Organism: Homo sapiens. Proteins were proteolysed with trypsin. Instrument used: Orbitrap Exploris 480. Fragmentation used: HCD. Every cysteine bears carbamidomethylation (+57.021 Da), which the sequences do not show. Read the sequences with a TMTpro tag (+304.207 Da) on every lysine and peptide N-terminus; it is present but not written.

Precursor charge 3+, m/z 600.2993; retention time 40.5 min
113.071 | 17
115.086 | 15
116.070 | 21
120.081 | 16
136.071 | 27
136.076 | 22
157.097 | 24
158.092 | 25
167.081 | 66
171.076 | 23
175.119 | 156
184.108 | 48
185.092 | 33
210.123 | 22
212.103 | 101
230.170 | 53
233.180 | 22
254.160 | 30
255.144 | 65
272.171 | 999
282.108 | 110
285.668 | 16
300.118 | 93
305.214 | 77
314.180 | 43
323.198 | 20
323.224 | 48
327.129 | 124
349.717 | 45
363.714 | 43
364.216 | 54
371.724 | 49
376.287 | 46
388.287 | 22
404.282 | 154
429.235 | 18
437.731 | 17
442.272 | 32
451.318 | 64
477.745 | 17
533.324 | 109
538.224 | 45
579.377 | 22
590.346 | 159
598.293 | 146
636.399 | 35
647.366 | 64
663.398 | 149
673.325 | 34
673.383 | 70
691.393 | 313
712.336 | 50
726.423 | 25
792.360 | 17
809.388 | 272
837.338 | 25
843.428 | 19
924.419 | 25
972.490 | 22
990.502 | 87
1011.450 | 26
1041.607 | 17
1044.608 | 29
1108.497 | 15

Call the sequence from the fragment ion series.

The 3+ precursor ion, m/z 600.2993, has neutral mass 1797.876 Da.

y ions, from the C-terminus, starting at water plus a proton (19.018):
y1 175.119: +156.101 = R
y2 272.171: +97.052 = P
y? 598.293: +326.122 = perhaps Y + Y
y? 712.336: +114.043 = N
y? 809.388: +97.052 = P
y? 924.419: +115.031 = D
y? 1011.450: +87.031 = S
y? 1108.497: +97.047 = P
Beyond the last y ion, up to the whole peptide (MH+): 690.39 = a stretch of undetermined residues

In the b series, reading runs from the N-terminus and begins at a proton (1.007):
b1 404.282: +403.275 = V with the terminal +304.21
b2 533.324: +129.042 = E
b3 590.346: +57.022 = G
b4 691.393: +101.047 = T
b? 990.502: +299.109 = a stretch of undetermined residues

Result: VEGTPSDPN[326.122]PR, incomplete where a mass is shown.

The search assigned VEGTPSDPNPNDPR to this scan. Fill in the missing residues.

Gap 326.122 -> PND (326.123)
The peptide's calculated mass is 1797.882 Da.

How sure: 0.99
Assigned peaks:
| m/z | ion |
|---|---|
| 175.12 | y1+ |
| 272.17 | y2+ |
| 598.29 | y5+ |
| 712.34 | y6+ |
| 809.39 | y7+ |
| 924.42 | y8+ |
| 1011.45 | y9+ |
| 1108.50 | y10+ |
| 404.28 | b1+ |
| 533.32 | b2+ |
| 590.35 | b3+ |
| 691.39 | b4+ |
| 990.50 | b7+ |
| 158.09 | y1-NH3+ |
| 254.16 | y2-H2O+ |
| 255.14 | y2-NH3+ |
| 792.36 | y7-NH3+ |
| 673.38 | b4-H2O+ |
| 972.49 | b7-H2O+ |
| 376.29 | a1+ |
| 663.40 | a4+ |
| 157.10 | int. PS-CO |
| 167.08 | int. PS-H2O |
| 184.11 | int. PN-CO |
| 185.09 | int. PS |
| 212.10 | int. PN |
| 282.11 | int. PSD-H2O |
| 300.12 | int. PSD |
| 327.13 | int. DPN |
| 538.22 | int. PNPND |
| 305.21 | cleaved tag |